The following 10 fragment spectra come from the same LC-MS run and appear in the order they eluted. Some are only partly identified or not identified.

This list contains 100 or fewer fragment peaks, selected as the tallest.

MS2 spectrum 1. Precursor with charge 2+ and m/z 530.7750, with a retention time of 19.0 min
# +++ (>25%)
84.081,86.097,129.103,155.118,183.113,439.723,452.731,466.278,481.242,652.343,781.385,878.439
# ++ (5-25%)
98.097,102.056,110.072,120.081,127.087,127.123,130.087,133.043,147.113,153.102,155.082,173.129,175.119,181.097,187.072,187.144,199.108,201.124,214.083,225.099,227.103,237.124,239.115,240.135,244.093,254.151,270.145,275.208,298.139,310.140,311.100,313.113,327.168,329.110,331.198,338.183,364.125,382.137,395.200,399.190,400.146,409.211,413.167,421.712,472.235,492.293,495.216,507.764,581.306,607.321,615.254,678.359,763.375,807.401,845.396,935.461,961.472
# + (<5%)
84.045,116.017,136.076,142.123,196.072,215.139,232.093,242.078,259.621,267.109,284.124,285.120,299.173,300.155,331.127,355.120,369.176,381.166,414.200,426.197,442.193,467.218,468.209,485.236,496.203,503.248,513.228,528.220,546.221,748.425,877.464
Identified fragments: no assignments
ID: unassigned

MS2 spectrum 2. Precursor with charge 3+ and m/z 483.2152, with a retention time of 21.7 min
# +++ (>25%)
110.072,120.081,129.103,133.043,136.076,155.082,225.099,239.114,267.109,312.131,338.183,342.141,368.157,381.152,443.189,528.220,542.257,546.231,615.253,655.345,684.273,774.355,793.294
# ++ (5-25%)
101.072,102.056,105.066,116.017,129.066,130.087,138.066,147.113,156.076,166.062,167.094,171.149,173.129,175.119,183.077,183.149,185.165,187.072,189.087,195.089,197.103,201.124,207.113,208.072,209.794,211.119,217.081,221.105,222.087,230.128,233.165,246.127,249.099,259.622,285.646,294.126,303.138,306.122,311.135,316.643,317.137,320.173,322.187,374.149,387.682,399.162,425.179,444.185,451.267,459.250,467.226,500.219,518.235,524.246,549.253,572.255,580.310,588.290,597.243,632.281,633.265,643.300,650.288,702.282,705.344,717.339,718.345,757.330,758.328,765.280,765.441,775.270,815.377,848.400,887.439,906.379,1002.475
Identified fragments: y3 +HEG at 342.141 | y4 +T at 443.189 | y5 +V at 542.257 | y6 +L at 655.345 | y7 +C(+57.02) at 815.377 | b2 +SH at 225.099 | b3 +S at 312.131 | b4 +S at 399.162 | b5 +F at 546.231 | b6 +S at 633.265 | b6 2+ at 317.137 | b7 +C(+57.02) at 793.294 | b8 +L at 906.379 | y2-H2O at 187.072 | y4-H2O at 425.179 | y5-H2O at 524.246 | b4-H2O at 381.152 | b5-H2O at 528.220 | b6-H2O at 615.253 | a2 at 197.103 | a5 at 518.235 | internal VT-CO at 173.129 | internal VT at 201.124 | internal TH-CO at 211.119 | internal TH-H2O at 221.105 | internal TH at 239.114 | internal HE-H2O at 249.099 | internal HE at 267.109 | internal VTH-H2O at 320.173 | internal VTH at 338.183 | internal THE at 368.157 | internal LVTH at 451.267 | internal VTHE at 467.226 | imm. E at 102.056 | imm. H at 110.072 | imm. F at 120.081 | imm. C(cam) at 133.043
ID: SHSSFSC(+57.02)LVTHEG
ID confidence: 0.99
Other possibilities: none in contention
Precursor mass error: +2.8 ppm

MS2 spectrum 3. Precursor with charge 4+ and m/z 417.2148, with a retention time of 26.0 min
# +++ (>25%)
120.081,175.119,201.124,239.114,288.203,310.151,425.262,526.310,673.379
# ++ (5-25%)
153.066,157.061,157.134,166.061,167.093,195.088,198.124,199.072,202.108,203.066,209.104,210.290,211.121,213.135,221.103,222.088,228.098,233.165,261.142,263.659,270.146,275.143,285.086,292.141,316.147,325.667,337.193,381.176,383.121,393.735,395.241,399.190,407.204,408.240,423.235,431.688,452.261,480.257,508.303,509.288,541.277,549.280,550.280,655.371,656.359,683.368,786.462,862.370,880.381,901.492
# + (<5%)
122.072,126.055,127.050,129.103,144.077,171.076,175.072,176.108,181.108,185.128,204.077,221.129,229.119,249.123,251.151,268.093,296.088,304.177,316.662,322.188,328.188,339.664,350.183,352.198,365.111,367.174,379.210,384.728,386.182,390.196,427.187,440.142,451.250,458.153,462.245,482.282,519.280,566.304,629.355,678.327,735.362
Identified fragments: y1 +R at 175.119 | y2 +L at 288.203 | y3 +H at 425.262 | y3 2+ at 213.135 | y4 +T at 526.310 | y4 2+ at 263.659 | y4 3+ at 176.108 | y5 +F at 673.379 | y5 2+ at 337.193 | y6 +I at 786.462 | y6 2+ at 393.735 | y7 +D at 901.492 | y7 2+ at 451.250 | y9 2+ +ES(-18.01) at 550.280 | b2 +TH at 239.114 | b3 +A at 310.151 | b4 +L at 423.235 | b5 +G at 480.257 | b9 at 880.381 | y3-NH3 at 408.240 | y4-H2O at 508.303 | y4-NH3 at 509.288 | y5-H2O at 655.371 | y5-H2O 2+ at 328.188 | y6-H2O 2+ at 384.728 | y9-H2O 2+ at 541.277 | b2-H2O at 221.103 | b3-H2O at 292.141 | b5-H2O at 462.245 | b6-H2O at 549.280 | b6-H2O 2+ at 275.143 | b7-H2O at 678.327 | b7-H2O 2+ at 339.664 | b9-H2O at 862.370 | b9-H2O 2+ at 431.688 | a2 at 211.121 | a4 at 395.241 | a5 at 452.261 | internal AL-CO at 157.134 | internal ES(-18.01)-CO at 171.076 | internal HA-CO at 181.108 | internal AL at 185.128 | internal ES(-18.01) at 199.072 | internal DI-CO at 201.124 | internal HA at 209.104 | internal FT-CO at 221.129 | internal DI at 229.119 | internal FT at 249.123 | internal HL at 251.151 | internal HAL at 322.188 | internal THL at 352.198 | internal HALG at 379.210 | internal FTH at 386.182 | imm. F at 120.081
ID: THALGSES(-18.01)DIFTHLR
ID confidence: 0.35
Other possibilities: THALGSE(-18.01)SDIFTHLR, 0.30; THALGS(-18.01)ESDIFTHLR, 0.25
The site of the modification is ambiguous.

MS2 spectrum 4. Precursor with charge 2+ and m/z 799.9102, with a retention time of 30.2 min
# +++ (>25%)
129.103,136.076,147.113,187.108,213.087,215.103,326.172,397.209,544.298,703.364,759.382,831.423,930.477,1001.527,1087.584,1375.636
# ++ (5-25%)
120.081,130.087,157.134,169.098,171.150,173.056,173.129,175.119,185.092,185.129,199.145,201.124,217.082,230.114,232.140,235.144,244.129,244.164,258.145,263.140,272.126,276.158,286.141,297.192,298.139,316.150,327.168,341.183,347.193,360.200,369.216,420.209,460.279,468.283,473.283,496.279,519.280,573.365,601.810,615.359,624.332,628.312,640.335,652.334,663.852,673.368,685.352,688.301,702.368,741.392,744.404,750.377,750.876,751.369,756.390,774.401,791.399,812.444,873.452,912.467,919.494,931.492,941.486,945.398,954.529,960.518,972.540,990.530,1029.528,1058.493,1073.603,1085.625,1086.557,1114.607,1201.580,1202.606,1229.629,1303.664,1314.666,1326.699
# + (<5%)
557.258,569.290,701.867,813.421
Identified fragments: y1 +K at 147.113 | y2 +E at 276.158 | y4 +GS at 420.209 | y5 +V at 519.280 | y7 +PS at 703.364 | y8 +A at 774.401 | y9 +G at 831.423 | y10 +V at 930.477 | y11 +A at 1001.527 | y12 +L at 1114.607 | y13 +D at 1229.629 | y14 +P at 1326.699 | y14 2+ at 663.852 | b2 +DG at 173.056 | b3 +V at 272.126 | y1-H2O at 129.103 | y1-NH3 at 130.087 | y2-H2O at 258.145 | y7-H2O at 685.352 | y8-H2O at 756.390 | y9-H2O at 813.421 | y10-H2O at 912.467 | a3 at 244.129 | internal PDL at 326.172 | internal PSVG at 341.183 | internal PDLA at 397.209 | internal PDLAV at 496.279 | internal PSVGSE at 557.258
ID: DGVPDLAVGAPSVGSEK isolated at M+1
ID confidence: 0.99
Other possibilities: none in contention

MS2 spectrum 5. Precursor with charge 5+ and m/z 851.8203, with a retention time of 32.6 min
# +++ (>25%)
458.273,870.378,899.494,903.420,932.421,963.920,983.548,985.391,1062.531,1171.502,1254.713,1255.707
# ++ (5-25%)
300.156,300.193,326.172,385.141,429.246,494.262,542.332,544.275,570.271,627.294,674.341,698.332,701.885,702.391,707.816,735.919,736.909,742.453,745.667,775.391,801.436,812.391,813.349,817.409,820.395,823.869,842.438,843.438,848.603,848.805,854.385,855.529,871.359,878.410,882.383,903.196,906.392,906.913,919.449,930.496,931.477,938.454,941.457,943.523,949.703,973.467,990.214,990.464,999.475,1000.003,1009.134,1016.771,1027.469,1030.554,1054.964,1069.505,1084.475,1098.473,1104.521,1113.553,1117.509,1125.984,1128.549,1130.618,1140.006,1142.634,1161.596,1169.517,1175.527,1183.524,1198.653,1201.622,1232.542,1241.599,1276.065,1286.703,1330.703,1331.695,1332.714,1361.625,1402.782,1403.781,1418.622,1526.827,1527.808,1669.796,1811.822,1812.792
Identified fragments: y6 at 702.391 | y7 +D at 817.409 | y8 +L at 930.496 | y11 +PVK at 1254.713 | y13 2+ +AF at 736.909 | y14 2+ +E at 801.436 | y16 2+ +PV at 899.494 | b18 2+ at 999.475 | b6-H2O at 627.294 | b11-NH3 at 1183.524 | b18-H2O 2+ at 990.464 | b19-NH3 2+ at 1054.964 | y11 isotope at 1255.707
ID: GSVQC(+57.02)LPDLDDEKKPEDAQENSPVEAFPVKLDLTTDPR isolated at M+2
ID confidence: 0.55
Other possibilities: none in contention

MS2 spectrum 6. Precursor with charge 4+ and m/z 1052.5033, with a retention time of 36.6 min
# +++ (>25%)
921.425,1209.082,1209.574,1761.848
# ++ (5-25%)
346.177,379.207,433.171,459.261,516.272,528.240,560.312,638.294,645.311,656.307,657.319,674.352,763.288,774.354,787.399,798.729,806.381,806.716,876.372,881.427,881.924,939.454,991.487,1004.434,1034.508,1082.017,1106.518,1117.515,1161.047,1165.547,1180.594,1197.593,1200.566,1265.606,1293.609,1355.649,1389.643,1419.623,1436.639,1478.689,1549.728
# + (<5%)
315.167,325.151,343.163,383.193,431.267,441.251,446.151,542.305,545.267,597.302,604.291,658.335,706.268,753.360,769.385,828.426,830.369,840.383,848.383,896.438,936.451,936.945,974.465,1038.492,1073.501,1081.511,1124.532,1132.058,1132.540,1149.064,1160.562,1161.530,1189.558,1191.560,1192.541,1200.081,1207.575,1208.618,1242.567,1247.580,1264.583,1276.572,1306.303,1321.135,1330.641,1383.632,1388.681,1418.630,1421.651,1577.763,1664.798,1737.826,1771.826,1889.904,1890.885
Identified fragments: y3 +GFR at 379.207 | y4 +H at 516.272 | y5 +E at 645.311 | y6 +E at 774.354 | y7 +F at 921.425 | y8 +I at 1034.508 | y9 +M at 1165.547 | y10 +Q at 1293.609 | y11 +Q at 1421.651 | y12 +G at 1478.689 | y13 +V at 1577.763 | y14 +S at 1664.798 | y15 +P at 1761.848 | y15 2+ at 881.427 | y16 +Q at 1889.904 | y19 2+ +SGQ at 1081.511 | y22 2+ +PGT at 1209.082 | y22 3+ at 806.381 | y23 2+ +L at 1265.606 | b3 +TPF at 346.177 | b4 +I at 459.261 | b5 +T at 560.312 | b6 +N at 674.352 | b8 +PG at 828.426 | b9 +Y at 991.487 | b10 +D at 1106.518 | b11 +T at 1207.575 | b12 +G at 1264.583 | b14 +N(+0.98)G at 1436.639 | b15 +I at 1549.728 | y10-NH3 at 1276.572 | y10-H2O 2+ at 638.294 | y16-H2O 2+ at 936.451 | y16-NH3 2+ at 936.945 | y22-H2O 2+ at 1200.081 | y22-NH3 2+ at 1200.566 | y24-NH3 2+ at 1321.135 | b4-H2O at 441.251 | b5-H2O at 542.305 | b6-NH3 at 657.319 | b9-NH3 at 974.465 | b11-H2O at 1189.558 | b14-H2O at 1418.630 | b14-NH3 at 1419.623 | a4 at 431.267 | internal GN(+0.98)GI at 343.163 | internal PGYD at 433.171 | internal PGTSGQ at 528.240 | internal PSVGQQ at 597.302 | y22 3+ isotope at 806.716 | y15 2+ isotope at 881.924 | y19 2+ isotope at 1082.017 | y22 2+ isotope at 1209.574
ID: TPFITNPGYDTGN(+0.98)GIQLPGTSGQQPSVGQQMIFEEHGFR
ID confidence: 0.90
Other possibilities: none in contention
Precursor mass error: +2.1 ppm

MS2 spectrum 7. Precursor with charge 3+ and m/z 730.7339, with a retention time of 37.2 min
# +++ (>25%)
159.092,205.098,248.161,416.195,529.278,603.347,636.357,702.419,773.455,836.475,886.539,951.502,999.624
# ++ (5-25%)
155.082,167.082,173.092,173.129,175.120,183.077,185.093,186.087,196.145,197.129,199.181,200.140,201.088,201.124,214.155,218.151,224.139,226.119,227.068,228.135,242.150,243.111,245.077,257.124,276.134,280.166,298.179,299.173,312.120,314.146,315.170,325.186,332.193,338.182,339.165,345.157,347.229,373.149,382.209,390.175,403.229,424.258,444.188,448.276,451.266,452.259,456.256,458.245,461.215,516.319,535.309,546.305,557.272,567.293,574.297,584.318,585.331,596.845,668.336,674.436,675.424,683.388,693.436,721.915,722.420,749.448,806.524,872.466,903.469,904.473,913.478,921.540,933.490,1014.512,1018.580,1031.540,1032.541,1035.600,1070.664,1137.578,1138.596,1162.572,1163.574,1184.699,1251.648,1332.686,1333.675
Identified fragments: y2 +TK at 248.161 | y3 +V at 347.229 | y4 +T at 448.276 | y5 +S at 535.309 | y6 +T at 636.357 | y7 +L at 749.448 | y8 +S at 836.475 | y9 +D at 951.502 | y10 +W at 1137.578 | b2 +QL at 242.150 | y9-H2O at 933.490 | b2-H2O at 224.139 | b3-H2O at 338.182 | b3-NH3 at 339.165 | b4-H2O at 451.266 | b6-NH3 at 693.436 | b8-NH3 at 921.540 | b16-NH3 2+ at 913.478 | a2 at 214.155 | imm. W at 159.092
ID: QLNLKLLDNWDSLTSTVTK isolated at M+1
ID confidence: 0.99
Other possibilities: none in contention

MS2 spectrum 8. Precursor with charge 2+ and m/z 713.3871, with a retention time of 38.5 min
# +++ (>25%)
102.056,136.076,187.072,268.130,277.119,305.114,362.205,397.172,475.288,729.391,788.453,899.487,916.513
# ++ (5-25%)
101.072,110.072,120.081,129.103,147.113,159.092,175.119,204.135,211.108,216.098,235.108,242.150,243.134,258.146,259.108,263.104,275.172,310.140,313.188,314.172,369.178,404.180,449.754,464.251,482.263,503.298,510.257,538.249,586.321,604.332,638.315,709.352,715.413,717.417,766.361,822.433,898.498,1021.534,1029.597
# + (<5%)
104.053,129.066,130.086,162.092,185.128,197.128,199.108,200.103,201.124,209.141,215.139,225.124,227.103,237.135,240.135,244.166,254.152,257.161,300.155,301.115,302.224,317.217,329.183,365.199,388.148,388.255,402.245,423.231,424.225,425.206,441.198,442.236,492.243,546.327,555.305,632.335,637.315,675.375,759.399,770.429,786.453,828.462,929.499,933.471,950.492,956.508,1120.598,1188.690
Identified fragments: y1 +K at 147.113 | y2 +Q at 275.172 | y3 +S at 362.205 | y4 +L at 475.288 | y5 +E at 604.332 | y6 +L at 717.417 | y7 +A at 788.453 | y8 +Q at 916.513 | y9 +I at 1029.597 | b2 +LN(-17.03) at 211.108 | b3 +G at 268.130 | b4 +E at 397.172 | b5 +I at 510.257 | b6 +Q at 638.315 | b7 +A at 709.352 | b8 +L at 822.433 | y1-H2O at 129.103 | y1-NH3 at 130.086 | y2-H2O at 257.161 | y2-NH3 at 258.146 | y5-H2O at 586.321 | y8-H2O at 898.498 | y8-NH3 at 899.487 | y8-H2O 2+ at 449.754 | b5-H2O at 492.243 | b9-H2O at 933.471 | a3 at 240.135 | a4 at 369.178 | a5 at 482.263 | internal AL at 185.128 | internal GE at 187.072 | internal QA at 200.103 | internal LS at 201.124 | internal EI-CO at 215.139 | internal SQ at 216.098 | internal EI-H2O at 225.124 | internal IQ at 242.150 | internal EI at 243.134 | internal GEI at 300.155 | internal IQA at 313.188 | internal ALE at 314.172 | internal LSQ at 329.183 | imm. Q at 101.072 | imm. E at 102.056
ID: LN(-17.03)GEIQALELSQK
ID confidence: 0.75
Other possibilities: none in contention

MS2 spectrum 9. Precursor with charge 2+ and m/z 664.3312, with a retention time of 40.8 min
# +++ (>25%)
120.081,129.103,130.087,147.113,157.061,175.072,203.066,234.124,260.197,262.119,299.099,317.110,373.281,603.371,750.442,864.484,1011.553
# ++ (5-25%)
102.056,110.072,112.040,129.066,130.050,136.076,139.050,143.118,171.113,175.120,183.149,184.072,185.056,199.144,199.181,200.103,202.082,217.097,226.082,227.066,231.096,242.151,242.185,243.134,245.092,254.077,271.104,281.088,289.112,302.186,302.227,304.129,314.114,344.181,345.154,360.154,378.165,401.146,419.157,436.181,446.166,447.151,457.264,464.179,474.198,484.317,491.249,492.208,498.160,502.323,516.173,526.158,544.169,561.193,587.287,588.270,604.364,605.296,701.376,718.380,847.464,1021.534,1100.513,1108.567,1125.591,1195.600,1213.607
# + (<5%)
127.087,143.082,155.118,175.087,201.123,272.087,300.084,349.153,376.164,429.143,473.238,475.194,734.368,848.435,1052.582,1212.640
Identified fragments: y1 +K at 147.113 | y2 +L at 260.197 | y3 +L at 373.281 | y4 +E at 502.323 | y5 +T at 603.371 | y5 2+ at 302.186 | y6 +F at 750.442 | y7 +N at 864.484 | y8 +F at 1011.553 | y10 +SN(+0.98) at 1213.607 | b2 +NS at 202.082 | b3 +N(+0.98) at 317.110 | b4 +F at 464.179 | y1-H2O at 129.103 | y1-NH3 at 130.087 | y2-H2O at 242.185 | y4-H2O at 484.317 | y7-NH3 at 847.464 | y9-H2O at 1108.567 | y10-H2O at 1195.600 | b2-H2O at 184.072 | b2-NH3 at 185.056 | b3-H2O at 299.099 | b3-NH3 at 300.084 | b4-H2O at 446.166 | b4-NH3 at 447.151 | b5-NH3 at 561.193 | a3 at 289.112 | a4 at 436.181 | internal SN(+0.98)-CO at 175.072 | internal SN(+0.98) at 203.066 | internal TE at 231.096 | internal FN-CO at 234.124 | internal EL at 243.134 | internal FN at 262.119 | internal TEL at 344.181 | internal FTE-H2O at 360.154 | internal FTE at 378.165 | internal TELL at 457.264 | internal FTEL at 491.249 | internal NFTE at 492.208 | imm. E at 102.056 | imm. F at 120.081
ID: NSN(+0.98)FNFTELLK
ID confidence: 0.55
Other possibilities: N(+0.98)SNFNFTELLK, 0.45
The site of the modification is ambiguous.

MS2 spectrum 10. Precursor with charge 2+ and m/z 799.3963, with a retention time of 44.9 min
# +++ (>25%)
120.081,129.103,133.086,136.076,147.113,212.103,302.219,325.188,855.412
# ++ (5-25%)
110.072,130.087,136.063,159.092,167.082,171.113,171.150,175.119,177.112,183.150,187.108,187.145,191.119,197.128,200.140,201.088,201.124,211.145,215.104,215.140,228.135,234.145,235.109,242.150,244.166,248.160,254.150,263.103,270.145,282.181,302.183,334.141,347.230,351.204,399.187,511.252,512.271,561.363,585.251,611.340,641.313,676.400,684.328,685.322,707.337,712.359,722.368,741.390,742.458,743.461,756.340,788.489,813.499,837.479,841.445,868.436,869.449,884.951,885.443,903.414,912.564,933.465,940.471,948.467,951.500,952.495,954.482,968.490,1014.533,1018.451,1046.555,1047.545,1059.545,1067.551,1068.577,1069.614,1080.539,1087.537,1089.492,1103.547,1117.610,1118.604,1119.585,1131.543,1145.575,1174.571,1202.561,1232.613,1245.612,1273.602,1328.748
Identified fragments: y1 +R at 175.119 | y5 at 685.322 | y6 +A at 756.340 | y7 +F at 903.414 | y8 +D at 1018.451 | y9 +A at 1089.492 | y10 +L at 1202.561 | y12 2+ +PN at 707.337 | b3 +IAP at 282.181 | imm. F at 120.081 | imm. Y at 136.076
ID: IAPNLADFAFS(-18.01)MYR
ID confidence: 0.70
Other possibilities: none in contention

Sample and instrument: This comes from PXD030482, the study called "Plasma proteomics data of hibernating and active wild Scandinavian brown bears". The sample material stems from Ursus arctos arctos. Conditions of this sample: material: blood plasma (EDTA); extract: 50K MWCO filter permeate. Protease: trypsin. MS instrument: Q Exactive HF | fragmentation: HCD.